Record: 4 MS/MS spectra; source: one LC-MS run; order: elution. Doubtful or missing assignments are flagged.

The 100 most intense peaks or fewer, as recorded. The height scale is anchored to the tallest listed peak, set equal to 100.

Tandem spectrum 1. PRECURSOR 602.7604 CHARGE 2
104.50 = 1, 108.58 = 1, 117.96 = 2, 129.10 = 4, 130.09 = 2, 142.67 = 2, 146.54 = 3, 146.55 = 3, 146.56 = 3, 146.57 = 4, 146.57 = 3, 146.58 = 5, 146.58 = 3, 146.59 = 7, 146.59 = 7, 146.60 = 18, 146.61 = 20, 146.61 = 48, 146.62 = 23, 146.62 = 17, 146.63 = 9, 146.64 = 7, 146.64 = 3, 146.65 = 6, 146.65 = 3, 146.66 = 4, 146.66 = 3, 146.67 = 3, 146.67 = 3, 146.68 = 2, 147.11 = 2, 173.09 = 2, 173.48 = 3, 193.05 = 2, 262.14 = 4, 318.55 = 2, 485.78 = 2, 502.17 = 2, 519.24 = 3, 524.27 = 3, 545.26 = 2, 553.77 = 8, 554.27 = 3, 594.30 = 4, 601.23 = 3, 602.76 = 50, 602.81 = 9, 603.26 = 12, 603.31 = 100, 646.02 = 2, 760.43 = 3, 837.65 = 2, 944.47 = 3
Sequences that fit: no confident match
Measured neutral mass: 1203.506 Da

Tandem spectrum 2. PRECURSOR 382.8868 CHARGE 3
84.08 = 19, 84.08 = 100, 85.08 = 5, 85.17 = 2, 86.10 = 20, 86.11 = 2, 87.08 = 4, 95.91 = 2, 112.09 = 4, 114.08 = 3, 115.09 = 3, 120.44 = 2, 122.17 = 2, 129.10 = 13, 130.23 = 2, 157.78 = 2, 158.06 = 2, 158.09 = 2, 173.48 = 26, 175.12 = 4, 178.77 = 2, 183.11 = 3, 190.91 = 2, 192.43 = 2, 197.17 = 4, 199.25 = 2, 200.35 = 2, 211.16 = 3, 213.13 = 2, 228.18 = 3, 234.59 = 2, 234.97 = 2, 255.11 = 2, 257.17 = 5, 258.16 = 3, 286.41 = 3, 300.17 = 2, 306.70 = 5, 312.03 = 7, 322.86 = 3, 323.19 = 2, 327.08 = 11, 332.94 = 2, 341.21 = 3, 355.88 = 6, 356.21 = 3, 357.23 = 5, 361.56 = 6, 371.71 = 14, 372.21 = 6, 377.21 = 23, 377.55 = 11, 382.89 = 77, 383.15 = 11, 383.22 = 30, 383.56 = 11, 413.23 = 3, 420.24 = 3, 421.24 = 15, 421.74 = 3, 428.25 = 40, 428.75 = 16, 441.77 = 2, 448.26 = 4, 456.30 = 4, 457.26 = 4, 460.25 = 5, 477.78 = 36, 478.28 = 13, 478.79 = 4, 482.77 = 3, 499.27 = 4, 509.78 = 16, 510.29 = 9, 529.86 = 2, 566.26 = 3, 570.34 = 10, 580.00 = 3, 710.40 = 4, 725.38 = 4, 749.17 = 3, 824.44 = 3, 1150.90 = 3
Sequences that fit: no reliable match
Measured neutral mass: 1145.639 Da

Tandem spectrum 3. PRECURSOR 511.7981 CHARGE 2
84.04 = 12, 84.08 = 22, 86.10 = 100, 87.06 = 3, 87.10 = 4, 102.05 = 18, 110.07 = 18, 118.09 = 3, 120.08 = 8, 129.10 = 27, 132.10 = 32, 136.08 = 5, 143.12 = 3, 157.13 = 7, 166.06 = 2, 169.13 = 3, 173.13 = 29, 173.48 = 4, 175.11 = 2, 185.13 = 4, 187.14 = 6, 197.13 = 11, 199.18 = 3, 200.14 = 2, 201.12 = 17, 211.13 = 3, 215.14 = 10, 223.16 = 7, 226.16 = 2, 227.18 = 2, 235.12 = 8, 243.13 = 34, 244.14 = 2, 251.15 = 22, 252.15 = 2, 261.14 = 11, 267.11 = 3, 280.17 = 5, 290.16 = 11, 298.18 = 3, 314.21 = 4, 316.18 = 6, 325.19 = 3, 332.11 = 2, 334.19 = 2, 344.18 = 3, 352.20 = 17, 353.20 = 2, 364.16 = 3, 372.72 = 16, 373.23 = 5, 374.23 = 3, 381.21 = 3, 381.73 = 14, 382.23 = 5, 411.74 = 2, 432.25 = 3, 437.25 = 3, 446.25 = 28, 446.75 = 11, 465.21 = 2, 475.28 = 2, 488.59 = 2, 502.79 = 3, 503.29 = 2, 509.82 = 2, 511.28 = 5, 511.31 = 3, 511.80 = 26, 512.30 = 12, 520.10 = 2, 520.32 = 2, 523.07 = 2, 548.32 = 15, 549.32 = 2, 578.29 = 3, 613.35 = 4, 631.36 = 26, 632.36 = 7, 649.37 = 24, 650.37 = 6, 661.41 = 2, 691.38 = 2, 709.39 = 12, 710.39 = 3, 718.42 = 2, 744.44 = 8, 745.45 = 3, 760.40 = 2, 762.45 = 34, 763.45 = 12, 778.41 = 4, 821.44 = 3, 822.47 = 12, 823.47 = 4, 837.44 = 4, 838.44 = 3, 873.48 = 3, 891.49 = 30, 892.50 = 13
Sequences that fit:
1. HLTPVTLEL (prob. 90%)
Elemental formula: C47H79N11O14 | Monoisotopic mass: 1021.5808 Da | Matched intensity: 76% | Measured neutral mass: 1021.582 Da | Order not shown by the fragments: H1-L2, P4-V5
What each peak is: imm L/I 86.10, y2-18 243.13, b7 762.45, y1 132.10, b8 891.49, VT-28 internal 173.13, b8^2 446.25, b6-18 631.36, prec^2 511.80, b6 649.37, b2 251.15, imm E 102.05, imm H 110.07, b3 352.20, VT internal 201.12, b7-18^2 372.72, b5 548.32, b7^2 381.73, b8 isotope 892.50, imm E-18 84.04, prec^2 isotope 512.30, b7 isotope 763.45, PV internal 197.13, b8^2 isotope 446.75, y2 261.14, LT internal 215.14, b7-18 744.44, a2 223.16, b6-18 isotope 632.36, b6 isotope 650.37, b6-18^2 316.18, LT-28 internal 187.14, TPV-18 internal 280.17, b7^2 isotope 382.23, b7-18^2 isotope 373.23, imm L/I isotope 87.10, VTL internal 314.21, b8-18 873.48, TLE internal 344.18, b6^2 325.19, prec-18^2 502.79, TPV internal 298.18, PV-28 internal 169.13, b7-18 isotope 745.45, b8-18^2 437.25, prec-18^2 isotope 503.29, b5 isotope 549.32, a5 520.32, b3-18 334.19, b3 isotope 353.20, b2 isotope 252.15, y4 475.28, y2-18 isotope 244.14

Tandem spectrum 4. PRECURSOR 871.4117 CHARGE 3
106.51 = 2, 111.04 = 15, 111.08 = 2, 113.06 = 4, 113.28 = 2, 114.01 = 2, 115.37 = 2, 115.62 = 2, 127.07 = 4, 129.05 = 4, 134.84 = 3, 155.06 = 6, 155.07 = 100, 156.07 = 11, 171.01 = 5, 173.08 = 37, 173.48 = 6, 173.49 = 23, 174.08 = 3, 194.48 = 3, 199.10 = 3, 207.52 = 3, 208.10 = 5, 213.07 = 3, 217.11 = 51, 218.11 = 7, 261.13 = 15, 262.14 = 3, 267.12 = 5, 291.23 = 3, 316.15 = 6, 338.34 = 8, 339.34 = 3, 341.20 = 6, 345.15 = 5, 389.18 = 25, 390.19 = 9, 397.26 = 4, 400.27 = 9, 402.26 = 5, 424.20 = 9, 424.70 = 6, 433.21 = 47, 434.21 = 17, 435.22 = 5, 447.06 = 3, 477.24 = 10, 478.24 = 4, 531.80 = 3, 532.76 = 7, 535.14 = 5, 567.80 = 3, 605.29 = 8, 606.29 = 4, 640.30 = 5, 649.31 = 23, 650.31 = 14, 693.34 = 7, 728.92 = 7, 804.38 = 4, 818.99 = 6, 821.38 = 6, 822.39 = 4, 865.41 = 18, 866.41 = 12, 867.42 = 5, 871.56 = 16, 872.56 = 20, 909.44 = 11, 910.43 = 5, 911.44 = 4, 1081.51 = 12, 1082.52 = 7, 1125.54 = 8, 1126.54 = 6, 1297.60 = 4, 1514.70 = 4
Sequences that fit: no confident match
Measured neutral mass: 2611.213 Da

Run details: The origin of the sample is Homo sapiens. Experimental condition: run type: fraction series; strain: SK-N-MC expressing HLA-A*02:01; material: cells; health: Ewing sarcoma; treatment: interferon gamma; dose: 100 IU/mL; time: 24 h; extract: HLA class I peptides (bb7.2 immunoprecipitation); fraction: 6. Protease treatment was omitted before the peptides were measured. Instrument = Orbitrap Fusion; fragmentation = HCD.